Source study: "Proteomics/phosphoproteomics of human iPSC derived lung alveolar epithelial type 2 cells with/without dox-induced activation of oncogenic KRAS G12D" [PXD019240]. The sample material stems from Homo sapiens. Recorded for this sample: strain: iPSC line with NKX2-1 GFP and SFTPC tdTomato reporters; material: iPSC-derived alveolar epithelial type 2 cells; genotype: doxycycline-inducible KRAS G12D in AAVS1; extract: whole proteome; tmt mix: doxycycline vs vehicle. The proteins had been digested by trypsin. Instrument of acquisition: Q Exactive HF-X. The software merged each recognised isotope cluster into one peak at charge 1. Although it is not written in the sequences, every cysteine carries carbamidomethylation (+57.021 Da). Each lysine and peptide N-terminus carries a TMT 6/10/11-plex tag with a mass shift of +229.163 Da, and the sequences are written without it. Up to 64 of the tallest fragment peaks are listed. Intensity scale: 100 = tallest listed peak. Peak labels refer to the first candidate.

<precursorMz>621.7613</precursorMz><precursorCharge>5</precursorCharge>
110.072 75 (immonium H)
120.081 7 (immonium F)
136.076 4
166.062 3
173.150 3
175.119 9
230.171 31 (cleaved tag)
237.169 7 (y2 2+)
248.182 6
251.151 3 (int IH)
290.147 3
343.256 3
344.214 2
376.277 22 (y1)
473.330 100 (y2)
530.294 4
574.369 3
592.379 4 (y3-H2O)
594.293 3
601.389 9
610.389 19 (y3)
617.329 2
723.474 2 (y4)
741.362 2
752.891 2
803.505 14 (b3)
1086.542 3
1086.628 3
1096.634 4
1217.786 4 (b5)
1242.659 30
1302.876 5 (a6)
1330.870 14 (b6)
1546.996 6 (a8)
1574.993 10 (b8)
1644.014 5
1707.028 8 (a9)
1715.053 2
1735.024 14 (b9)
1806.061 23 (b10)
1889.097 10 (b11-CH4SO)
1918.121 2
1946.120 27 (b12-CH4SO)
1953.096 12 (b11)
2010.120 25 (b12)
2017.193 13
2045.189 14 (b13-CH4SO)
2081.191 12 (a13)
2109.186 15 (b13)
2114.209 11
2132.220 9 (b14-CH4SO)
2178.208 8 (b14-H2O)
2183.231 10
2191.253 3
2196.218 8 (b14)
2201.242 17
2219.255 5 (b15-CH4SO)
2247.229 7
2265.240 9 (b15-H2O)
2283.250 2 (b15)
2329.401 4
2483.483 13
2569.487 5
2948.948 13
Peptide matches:
1. TKDGKLPFCAM(ox)GVSSVIHPK 99%
Elemental formula: C128[13C]16H238N30[15N]4O36S2
Theoretical neutral mass: 3103.7698 Da
Explained intensity: 72%
Cleavages seen: 15 of 19
Neutral mass: 3103.770 Da
Stretches of unproven order: T1-D3, G4-K5, P7-F8